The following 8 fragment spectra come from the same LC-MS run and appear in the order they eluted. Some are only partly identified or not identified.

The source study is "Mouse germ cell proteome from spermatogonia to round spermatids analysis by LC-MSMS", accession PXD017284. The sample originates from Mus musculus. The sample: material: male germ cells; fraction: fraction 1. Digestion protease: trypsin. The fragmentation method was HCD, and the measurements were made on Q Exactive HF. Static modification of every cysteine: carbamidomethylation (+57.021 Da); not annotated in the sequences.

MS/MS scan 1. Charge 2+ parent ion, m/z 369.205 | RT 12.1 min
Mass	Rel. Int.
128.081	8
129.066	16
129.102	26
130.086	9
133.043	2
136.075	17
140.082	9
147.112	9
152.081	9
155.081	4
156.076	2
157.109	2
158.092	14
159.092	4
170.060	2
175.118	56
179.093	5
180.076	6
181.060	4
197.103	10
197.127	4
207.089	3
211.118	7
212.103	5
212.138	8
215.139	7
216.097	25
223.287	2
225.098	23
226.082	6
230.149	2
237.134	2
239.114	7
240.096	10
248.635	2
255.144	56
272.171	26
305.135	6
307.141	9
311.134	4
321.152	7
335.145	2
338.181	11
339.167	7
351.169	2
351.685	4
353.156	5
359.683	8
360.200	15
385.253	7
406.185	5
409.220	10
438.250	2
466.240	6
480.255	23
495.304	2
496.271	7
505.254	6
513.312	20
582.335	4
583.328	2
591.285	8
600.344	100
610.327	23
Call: HTLGGPR, moderate
Fragment ions: 175.118 is y1, 272.171 is y2, 600.344 is y6, 239.114 is b2, 409.220 is b4, 466.240 is b5, 157.109 is y1-H2O, 158.092 is y1-NH3, 255.144 is y2-NH3, 582.335 is y6-H2O, 211.118 is a2, 360.200 is p-H2O²⁺, 155.081 is int GP, 197.127 is int TL-H2O, 212.103 is int GGP, 215.139 is int TL

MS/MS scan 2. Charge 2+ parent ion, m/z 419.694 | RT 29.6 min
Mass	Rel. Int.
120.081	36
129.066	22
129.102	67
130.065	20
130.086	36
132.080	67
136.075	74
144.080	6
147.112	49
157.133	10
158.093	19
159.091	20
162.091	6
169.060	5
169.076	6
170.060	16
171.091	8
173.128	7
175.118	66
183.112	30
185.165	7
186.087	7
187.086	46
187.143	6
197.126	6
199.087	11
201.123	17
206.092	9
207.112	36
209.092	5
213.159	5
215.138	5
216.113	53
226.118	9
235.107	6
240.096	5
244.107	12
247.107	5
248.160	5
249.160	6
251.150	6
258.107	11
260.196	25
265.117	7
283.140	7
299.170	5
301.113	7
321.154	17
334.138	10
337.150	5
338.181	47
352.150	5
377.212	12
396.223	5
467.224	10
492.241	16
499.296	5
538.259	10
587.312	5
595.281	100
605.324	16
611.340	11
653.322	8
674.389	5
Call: GWGAEYR, moderate
Fragment ions: 175.118 is y1, 338.181 is y2, 467.224 is y3, 538.259 is y4, 595.281 is y5, 244.107 is b2, 158.093 is y1-NH3, 321.154 is y2-NH3, 216.113 is a2, 240.096 is int GAE-H2O, 258.107 is int GAE, 136.075 is Imm-Y, 159.091 is Imm-W

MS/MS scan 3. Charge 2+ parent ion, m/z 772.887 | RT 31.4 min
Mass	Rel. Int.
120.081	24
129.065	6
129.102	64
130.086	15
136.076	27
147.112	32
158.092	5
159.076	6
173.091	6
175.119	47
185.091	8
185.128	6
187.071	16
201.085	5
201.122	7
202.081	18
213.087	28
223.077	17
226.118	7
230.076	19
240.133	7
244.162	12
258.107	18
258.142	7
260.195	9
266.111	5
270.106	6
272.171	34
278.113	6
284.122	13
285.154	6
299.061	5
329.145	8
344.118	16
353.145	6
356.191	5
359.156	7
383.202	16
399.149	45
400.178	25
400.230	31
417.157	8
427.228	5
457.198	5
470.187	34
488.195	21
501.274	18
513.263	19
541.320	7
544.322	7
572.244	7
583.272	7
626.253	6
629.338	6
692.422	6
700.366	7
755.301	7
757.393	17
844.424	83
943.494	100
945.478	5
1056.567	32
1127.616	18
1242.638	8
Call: no peptide assigned

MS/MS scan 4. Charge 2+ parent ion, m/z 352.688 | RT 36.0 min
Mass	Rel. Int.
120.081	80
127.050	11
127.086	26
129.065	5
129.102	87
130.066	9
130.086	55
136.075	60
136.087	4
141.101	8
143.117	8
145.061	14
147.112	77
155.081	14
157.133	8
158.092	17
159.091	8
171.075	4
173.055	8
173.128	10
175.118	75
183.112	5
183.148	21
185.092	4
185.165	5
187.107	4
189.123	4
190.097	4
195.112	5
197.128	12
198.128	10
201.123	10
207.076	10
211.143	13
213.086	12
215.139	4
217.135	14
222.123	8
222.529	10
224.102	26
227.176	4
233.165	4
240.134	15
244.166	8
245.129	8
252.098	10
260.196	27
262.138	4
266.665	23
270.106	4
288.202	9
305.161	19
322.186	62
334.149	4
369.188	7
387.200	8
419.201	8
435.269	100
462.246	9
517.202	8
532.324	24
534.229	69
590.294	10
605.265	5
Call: none found

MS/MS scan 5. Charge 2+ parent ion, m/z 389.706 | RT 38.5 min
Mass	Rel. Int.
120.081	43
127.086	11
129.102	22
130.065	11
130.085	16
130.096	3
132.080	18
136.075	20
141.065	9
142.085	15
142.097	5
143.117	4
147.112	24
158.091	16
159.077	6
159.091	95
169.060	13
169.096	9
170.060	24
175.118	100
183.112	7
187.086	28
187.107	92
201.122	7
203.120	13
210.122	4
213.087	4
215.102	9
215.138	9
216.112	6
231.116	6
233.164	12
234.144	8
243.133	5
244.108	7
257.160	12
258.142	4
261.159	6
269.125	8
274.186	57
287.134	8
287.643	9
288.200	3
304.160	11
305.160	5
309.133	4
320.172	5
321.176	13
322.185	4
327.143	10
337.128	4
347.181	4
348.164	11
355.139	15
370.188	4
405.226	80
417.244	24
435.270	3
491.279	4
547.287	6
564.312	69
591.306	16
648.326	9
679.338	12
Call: none found

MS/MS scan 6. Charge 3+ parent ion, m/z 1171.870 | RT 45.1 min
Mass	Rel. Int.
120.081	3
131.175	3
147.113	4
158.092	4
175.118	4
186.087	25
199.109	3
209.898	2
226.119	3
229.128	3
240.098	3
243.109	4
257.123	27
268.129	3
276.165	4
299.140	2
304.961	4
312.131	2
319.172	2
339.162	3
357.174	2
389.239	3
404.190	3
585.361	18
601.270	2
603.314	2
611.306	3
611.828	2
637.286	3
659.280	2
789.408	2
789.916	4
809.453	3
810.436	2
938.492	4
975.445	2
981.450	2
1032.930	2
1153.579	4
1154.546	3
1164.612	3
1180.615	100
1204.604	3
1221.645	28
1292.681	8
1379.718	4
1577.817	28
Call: unknown

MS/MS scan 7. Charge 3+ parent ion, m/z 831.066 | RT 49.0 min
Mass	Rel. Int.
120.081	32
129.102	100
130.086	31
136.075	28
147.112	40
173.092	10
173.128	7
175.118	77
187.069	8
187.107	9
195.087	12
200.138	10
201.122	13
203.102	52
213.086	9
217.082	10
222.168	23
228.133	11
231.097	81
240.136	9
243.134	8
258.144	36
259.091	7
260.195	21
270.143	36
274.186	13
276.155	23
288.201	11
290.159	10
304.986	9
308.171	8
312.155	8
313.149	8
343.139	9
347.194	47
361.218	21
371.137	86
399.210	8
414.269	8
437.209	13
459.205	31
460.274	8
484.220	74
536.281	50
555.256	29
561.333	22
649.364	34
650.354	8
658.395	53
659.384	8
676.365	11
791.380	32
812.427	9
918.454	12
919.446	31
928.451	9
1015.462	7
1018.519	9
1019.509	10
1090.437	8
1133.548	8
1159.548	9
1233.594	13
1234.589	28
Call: unassigned

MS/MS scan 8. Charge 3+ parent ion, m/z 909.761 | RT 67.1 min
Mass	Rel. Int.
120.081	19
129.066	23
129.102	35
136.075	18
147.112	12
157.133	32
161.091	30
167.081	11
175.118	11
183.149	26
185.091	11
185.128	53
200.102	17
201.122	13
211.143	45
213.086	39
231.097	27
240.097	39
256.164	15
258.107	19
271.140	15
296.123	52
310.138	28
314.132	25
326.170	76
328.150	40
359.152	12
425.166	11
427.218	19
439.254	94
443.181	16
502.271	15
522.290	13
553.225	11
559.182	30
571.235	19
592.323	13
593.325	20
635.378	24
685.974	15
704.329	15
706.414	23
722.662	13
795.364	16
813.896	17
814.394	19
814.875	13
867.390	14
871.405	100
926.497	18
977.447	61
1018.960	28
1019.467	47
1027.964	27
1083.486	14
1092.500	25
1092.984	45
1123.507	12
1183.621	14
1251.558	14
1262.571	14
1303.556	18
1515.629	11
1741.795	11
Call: no confident match